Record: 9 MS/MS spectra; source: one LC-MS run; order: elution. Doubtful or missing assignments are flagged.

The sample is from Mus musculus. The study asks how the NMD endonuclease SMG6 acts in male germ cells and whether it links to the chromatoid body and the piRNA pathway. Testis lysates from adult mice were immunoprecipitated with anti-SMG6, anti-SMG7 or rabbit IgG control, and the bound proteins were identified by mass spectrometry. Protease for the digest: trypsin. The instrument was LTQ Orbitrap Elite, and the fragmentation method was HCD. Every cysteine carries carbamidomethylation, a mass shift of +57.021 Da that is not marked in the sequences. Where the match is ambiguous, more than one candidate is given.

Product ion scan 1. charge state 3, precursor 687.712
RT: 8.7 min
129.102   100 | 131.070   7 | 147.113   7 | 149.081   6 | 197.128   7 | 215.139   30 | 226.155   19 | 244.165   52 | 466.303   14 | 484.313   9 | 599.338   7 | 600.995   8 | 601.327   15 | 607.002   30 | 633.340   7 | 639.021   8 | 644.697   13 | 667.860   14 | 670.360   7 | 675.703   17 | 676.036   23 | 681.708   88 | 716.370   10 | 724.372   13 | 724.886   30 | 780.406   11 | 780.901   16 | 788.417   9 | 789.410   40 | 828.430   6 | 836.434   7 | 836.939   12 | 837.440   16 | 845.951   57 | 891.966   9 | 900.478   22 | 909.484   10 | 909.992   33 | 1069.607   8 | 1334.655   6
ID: ELKLENHQENLRGQKPK - 99%
Molecular formula: C88H149N29O28
Share of listed intensity explained: 82%
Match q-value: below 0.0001
Peak identities: y1+ 147.113, y2+ 244.165, y9+ 1069.607, y10++ 599.338, y11++ 667.860, y12++ 724.886, y13++ 789.410, y14++ 845.951, y15++ 909.992, y15+++ 607.002, y16+++ 644.697, b4+ 484.313, b15++ 909.484, y1-H2O+ 129.102, y2-H2O+ 226.155, y12-NH3++ 716.370, y13-H2O++ 780.406, y13-NH3++ 780.901, y14-NH3++ 837.440, b4-H2O+ 466.303, b14-H2O++ 836.434, b15-H2O++ 900.478, a2+ 215.139, parent-H2O+++ 681.708, b14-H2O++ M+1 836.939

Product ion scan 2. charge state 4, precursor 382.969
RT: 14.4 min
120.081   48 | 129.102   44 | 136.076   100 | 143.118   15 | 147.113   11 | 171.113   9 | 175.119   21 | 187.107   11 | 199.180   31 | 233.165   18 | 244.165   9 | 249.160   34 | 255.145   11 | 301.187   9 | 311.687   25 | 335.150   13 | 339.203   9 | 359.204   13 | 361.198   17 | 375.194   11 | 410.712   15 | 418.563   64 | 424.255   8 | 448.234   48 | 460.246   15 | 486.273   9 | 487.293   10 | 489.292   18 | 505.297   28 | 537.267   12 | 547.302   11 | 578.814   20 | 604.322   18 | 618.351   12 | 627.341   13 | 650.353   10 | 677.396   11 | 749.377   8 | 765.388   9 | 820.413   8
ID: YYKNIGLGFKTPK - 90%
Molecular formula: C74H113N17O18
Share of listed intensity explained: 30%
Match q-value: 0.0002
Peak identities: y1+ 147.113, y2+ 244.165, y6+ 677.396, y6++ 339.203, y8++ 424.255, y1-H2O+ 129.102, immonium F 120.081, immonium Y 136.076

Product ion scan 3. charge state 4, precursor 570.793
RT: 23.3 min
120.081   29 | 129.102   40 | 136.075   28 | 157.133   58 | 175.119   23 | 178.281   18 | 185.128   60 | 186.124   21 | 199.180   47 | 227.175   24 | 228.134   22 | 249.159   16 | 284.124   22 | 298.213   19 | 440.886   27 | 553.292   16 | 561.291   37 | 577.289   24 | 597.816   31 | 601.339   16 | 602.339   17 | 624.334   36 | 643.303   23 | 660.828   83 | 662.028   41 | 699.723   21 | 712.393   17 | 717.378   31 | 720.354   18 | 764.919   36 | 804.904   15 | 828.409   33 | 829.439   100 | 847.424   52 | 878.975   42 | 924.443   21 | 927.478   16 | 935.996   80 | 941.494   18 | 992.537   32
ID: CRLFVGNLPADITEDEFKR - 90%
Molecular formula: C100H158N28O31S
Share of listed intensity explained: 21%
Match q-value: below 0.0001
Peak identities: y1+ 175.119, y7+ 924.443, y11++ 660.828, y11+++ 440.886, b4+ 577.289, b7+ 847.424, internal PAD 284.124, immonium F 120.081

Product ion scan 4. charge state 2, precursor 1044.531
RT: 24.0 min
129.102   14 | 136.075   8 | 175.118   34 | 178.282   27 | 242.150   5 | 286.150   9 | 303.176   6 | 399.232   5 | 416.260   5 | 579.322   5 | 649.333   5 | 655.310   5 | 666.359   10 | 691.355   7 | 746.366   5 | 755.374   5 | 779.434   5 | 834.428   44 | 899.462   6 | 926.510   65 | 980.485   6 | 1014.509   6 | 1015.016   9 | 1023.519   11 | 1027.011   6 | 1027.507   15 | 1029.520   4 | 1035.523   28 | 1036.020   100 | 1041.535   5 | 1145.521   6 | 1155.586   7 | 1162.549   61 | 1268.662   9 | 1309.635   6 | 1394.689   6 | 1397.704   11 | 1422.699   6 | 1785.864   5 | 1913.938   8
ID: KYEGGRELNDFISYLQR - 99%
Molecular formula: C93H142N26O29
Share of listed intensity explained: 85%
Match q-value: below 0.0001
Peak identities: y1+ 175.118, y2+ 303.176, y3+ 416.260, y4+ 579.322, y5+ 666.359, y6+ 779.434, y7+ 926.510, y8+ 1041.535, y9+ 1155.586, y10+ 1268.662, y11+ 1397.704, y14++ 834.428, y16++ 980.485, b6+ 691.355, b10+ 1162.549, b11+ 1309.635, b11++ 655.310, b12+ 1422.699, b13++ 755.374, b15+ 1785.864, b16+ 1913.938, y2-NH3+ 286.150, y3-NH3+ 399.232, y5-NH3+ 649.333, y8-H2O+ 1023.519, b9-H2O+ 1029.520, b10-NH3+ 1145.521, b13-H2O++ 746.366, parent-H2O++ 1035.523, parent-NH3++ 1036.020, internal LQ 242.150, immonium Y 136.075

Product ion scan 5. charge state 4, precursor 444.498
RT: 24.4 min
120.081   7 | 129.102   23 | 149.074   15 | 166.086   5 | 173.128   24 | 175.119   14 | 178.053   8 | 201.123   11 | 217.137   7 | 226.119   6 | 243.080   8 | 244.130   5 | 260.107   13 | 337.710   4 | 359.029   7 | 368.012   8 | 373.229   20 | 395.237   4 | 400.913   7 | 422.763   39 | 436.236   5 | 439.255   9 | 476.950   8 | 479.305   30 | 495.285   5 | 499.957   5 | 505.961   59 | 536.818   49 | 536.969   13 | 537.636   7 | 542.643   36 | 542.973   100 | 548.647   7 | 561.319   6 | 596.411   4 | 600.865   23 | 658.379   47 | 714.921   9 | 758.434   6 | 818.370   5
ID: MQSLDKDIVALMVRR - 99%
Molecular formula: C75H135N23O22S2
Share of listed intensity explained: 59%
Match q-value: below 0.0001
Peak identities: y1+ 175.119, y5++ 337.710, y6++ 373.229, y7++ 422.763, y8++ 479.305, y9++ 536.818, y10++ 600.865, y10+++ 400.913, y11++ 658.379, y11+++ 439.255, y12++ 714.921, y12+++ 476.950, y13++ 758.434, y13+++ 505.961, y14+++ 548.647, b2+ 260.107, b7+ 818.370, b2-NH3+ 243.080, internal SL-CO 173.128, internal SL 201.123, internal DK 244.130

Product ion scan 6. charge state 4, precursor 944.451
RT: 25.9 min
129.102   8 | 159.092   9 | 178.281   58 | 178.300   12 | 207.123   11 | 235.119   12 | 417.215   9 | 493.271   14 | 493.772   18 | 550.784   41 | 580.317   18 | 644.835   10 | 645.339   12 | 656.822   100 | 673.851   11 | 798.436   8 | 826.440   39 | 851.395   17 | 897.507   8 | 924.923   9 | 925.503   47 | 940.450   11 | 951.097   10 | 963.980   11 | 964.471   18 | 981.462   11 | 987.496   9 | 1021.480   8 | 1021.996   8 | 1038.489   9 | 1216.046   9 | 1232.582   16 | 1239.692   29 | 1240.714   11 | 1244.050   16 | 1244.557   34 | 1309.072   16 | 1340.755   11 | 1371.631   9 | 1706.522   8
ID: ALDRLQEVPHEGPMCDLLWSDPDDRGGWGISPR - 90%
Molecular formula: C163H248N48O52S2
Share of listed intensity explained: 55%
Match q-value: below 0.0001
Peak identities: y9++ 493.271, y10++ 550.784, y12++ 656.822, y17++ 963.980, y18++ 1021.480, y22++ 1244.050, b7+ 826.440, b8+ 925.503, b10++ 580.317, b11++ 644.835, b16++ 924.923, b17++ 981.462, internal PH-CO 207.123, internal PH 235.119, immonium W 159.092, b11++ M+1 645.339, y22++ M+1 1244.557

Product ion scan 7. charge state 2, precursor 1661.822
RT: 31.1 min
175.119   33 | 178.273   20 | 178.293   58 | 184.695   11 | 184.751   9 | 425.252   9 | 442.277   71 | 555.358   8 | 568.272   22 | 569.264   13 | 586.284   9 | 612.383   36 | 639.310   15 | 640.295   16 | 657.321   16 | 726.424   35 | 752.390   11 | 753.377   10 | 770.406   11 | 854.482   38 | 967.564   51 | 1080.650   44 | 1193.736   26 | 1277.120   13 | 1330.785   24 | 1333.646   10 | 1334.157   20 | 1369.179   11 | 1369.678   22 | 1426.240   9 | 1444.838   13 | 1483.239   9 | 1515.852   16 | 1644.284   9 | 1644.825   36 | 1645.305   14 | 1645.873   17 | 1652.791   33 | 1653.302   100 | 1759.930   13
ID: ETGANLAICQWGFDDEANHLLLQNGLPAVR - 99%
Molecular formula: C145H224N42O46S
Share of listed intensity explained: 79%
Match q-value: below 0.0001
Peak identities: y1+ 175.119, y4+ 442.277, y5+ 555.358, y6+ 612.383, y7+ 726.424, y8+ 854.482, y9+ 967.564, y10+ 1080.650, y11+ 1193.736, y12+ 1330.785, y13+ 1444.838, y14+ 1515.852, y16+ 1759.930, y22++ 1277.120, y23++ 1333.646, y24++ 1369.179, b6+ 586.284, b7+ 657.321, b8+ 770.406, y4-NH3+ 425.252, b6-H2O+ 568.272, b6-NH3+ 569.264, b7-H2O+ 639.310, b7-NH3+ 640.295, b8-H2O+ 752.390, b8-NH3+ 753.377, parent-H2O++ 1652.791, parent-NH3++ 1653.302, y23++ M+1 1334.157, y24++ M+1 1369.678

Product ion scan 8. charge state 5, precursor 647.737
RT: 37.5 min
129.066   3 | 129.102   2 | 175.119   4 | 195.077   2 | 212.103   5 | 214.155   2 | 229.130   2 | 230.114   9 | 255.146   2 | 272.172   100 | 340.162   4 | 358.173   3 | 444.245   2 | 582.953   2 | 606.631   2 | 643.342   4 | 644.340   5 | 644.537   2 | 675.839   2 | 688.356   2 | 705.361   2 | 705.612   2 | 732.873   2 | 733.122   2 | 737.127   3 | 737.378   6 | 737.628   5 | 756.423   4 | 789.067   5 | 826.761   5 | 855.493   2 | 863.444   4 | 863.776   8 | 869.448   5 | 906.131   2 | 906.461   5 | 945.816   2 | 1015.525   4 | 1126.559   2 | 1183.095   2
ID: GATQQILDEAERSLHDALCVLAQTVKDPR - 60%; alternatively other - 40%
Peak identities: y1+ 175.119, y2+ 272.172, b2+ 129.066, b3+ 230.114, b4+ 358.173, y2-NH3+ 255.146, b3-H2O+ 212.103, b4-H2O+ 340.162, internal TVKD 444.245

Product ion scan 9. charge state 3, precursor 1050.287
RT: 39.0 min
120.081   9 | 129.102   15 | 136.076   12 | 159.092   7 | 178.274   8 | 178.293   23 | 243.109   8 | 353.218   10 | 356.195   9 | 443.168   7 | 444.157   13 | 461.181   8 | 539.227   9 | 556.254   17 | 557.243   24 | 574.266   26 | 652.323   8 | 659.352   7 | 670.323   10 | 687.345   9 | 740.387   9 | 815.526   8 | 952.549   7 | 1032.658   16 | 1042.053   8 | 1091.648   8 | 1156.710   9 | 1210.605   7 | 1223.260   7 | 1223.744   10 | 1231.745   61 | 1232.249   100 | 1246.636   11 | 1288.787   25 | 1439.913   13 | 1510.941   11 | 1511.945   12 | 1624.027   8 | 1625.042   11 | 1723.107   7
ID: SMAGNIIPAIATTNAVIAGLIVLEGLKILSGK - 90%
Molecular formula: C142H250N36O41S
Share of listed intensity explained: 68%
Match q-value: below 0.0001
Peak identities: y8+ 815.526, y11+ 1156.710, y14+ 1439.913, y15+ 1510.941, y16+ 1624.027, y17+ 1723.107, y25++ 1231.745, b5+ 461.181, b6+ 574.266, b7+ 687.345, y1-H2O+ 129.102, y25-NH3++ 1223.260, b5-H2O+ 443.168, b5-NH3+ 444.157, b6-H2O+ 556.254, b6-NH3+ 557.243, b7-NH3+ 670.323, a7+ 659.352, internal AGN 243.109, internal PAIA 353.218, y25++ M+1 1232.249, y15+ M+1 1511.945, y16+ M+1 1625.042